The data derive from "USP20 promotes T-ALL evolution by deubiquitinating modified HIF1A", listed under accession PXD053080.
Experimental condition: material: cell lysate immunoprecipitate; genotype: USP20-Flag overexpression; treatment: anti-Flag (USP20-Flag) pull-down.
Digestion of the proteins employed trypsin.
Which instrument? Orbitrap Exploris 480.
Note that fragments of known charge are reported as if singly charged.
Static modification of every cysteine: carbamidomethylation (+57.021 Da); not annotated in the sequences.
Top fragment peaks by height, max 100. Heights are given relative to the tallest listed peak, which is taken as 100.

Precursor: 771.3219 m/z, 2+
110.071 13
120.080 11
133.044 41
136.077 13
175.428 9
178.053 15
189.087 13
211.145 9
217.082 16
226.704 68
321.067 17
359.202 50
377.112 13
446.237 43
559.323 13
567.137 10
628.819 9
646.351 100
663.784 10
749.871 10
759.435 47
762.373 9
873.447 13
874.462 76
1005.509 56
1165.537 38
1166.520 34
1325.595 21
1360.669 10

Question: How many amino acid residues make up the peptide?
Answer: The peptide is 13 residues long.

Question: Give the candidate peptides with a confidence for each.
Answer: SECCMDISLSPSR
Match confidence: high, 99%

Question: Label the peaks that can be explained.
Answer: C(cam) immonium 133.044 | a2 189.087 | b2 217.082 | int(CC) 321.067 | y3 359.202 | b3 377.112 | y4 446.237 | y5 559.323 | int(CCMD) 567.137 | y6 646.351 | y7 759.435 | y8 874.462 | y9 1005.509 | y10 1165.537